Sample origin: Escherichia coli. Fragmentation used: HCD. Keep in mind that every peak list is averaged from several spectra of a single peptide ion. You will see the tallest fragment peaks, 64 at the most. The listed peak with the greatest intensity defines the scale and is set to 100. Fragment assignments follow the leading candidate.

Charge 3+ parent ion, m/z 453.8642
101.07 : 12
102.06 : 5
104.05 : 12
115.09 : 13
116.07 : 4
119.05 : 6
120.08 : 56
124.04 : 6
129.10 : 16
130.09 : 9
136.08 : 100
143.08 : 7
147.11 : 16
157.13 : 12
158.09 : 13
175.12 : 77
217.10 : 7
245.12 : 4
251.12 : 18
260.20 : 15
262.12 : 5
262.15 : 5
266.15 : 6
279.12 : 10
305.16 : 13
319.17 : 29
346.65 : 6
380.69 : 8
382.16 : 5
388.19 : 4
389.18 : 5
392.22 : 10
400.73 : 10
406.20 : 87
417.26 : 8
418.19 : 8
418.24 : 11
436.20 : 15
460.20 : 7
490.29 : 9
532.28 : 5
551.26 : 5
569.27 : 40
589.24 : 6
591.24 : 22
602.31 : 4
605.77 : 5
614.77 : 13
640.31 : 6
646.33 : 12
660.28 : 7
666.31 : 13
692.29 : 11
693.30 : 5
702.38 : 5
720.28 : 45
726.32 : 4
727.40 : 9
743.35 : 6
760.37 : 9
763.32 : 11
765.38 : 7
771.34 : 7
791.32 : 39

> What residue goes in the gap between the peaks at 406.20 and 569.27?
The difference is 163.07, which corresponds to tyrosine (Y), residue mass 163.06.

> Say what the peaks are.
y1	175.12
y2	262.15
y3	319.17
y4	406.20
y5	569.27
y6	640.31
y11^2	614.77
b5	591.24
b6	720.28
b7	791.32
y1-NH3	158.09
y2-NH3	245.12
y4-H2O	388.19
y4-NH3	389.18
y5-H2O	551.26
y11-H2O^2	605.77
a6	692.29
a7	763.32
int. MRGD	460.20
Imm-E	102.06
Imm-M	104.05
Imm-Y	136.08
a6 M+1	693.30

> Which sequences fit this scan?
MMRGDEAYSGSR
Match probability: 0.99

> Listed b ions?
b5, b6 and b7.

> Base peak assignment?
Peak at m/z 136.08, assigned Imm-Y: the immonium ion of tyrosine.

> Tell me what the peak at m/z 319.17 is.
m/z 319.17 corresponds to y3, i.e. the last 3 residues (GSR), charge 1+.